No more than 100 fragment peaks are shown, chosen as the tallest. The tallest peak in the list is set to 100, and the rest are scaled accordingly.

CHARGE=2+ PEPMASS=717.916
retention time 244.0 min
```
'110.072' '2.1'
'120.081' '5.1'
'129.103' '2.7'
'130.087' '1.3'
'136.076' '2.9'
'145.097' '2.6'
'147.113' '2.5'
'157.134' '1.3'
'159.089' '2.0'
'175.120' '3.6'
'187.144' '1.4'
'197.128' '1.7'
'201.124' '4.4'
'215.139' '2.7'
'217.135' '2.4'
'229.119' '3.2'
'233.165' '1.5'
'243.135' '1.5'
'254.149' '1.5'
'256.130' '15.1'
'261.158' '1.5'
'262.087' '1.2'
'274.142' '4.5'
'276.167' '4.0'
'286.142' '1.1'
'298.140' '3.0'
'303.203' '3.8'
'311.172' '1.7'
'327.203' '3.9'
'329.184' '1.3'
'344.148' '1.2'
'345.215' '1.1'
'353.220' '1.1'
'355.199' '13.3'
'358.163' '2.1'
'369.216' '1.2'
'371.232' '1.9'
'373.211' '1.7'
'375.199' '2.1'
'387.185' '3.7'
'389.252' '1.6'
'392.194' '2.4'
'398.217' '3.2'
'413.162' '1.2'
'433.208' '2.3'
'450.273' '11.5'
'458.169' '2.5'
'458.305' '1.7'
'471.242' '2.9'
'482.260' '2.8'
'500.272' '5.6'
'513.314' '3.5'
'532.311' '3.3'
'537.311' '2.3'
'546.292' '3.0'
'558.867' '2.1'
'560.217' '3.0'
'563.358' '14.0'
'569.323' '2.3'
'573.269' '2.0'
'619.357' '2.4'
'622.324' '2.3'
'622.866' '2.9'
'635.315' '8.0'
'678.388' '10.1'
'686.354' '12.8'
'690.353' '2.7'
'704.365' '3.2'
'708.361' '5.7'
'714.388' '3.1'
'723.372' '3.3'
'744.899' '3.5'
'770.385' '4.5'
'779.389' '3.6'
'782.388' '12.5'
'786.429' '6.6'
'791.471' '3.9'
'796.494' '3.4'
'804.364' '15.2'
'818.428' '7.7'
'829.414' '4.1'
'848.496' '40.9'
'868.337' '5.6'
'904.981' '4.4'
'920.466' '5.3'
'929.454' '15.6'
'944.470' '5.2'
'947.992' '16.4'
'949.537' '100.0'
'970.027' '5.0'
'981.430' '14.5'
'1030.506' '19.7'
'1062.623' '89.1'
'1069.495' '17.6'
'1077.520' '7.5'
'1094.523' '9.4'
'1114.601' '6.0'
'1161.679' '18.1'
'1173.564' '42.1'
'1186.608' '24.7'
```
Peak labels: 147.113 y1, 303.203 y3, 450.273 y4, 563.358 y5, 678.388 y6, 791.471 y7, 848.496 y8, 949.537 y9, 1062.623 y10, 1161.679 y11, 274.142 b3, 373.211 b4, 129.103 y1-H2O, 130.087 y1-NH3, 622.866 y12-H2O²⁺, 256.130 b3-H2O, 355.199 b4-H2O, 569.323 b6-H2O, 1114.601 b11-H2O, 145.097 a2, 345.215 a4, 187.144 internal IT-CO, 197.128 internal IT-H2O, 201.124 internal TV, 215.139 internal IT, 229.119 internal LD, 286.142 internal GLD, 371.232 internal VITG, 433.208 internal DLFG, 120.081 F immonium
Assignment: TATVITGLDLFGVK (secure, 99%)
PTMs: none
Chemical formula: C66H111N15O20
Calculated monoisotopic mass: 1433.8130 Da
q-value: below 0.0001
Measured neutral mass: 1433.817 Da

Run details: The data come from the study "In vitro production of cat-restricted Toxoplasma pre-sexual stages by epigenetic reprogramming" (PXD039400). Species listed for the study: Homo sapiens and Toxoplasma gondii RH. Sample details: strain: RH AP2XII-1 mAID / AP2XI-2 mAID; material: infected human foreskin fibroblast cells; genotype: AP2XII-1 and AP2XI-2 conditional double knockdown (auxin-inducible degron); treatment: indole-3-acetic acid (AP2 depletion); time: 48 h; medium: DMEM with 10% fetal bovine serum. Protein cleavage by trypsin. These spectra were measured on Q Exactive HF.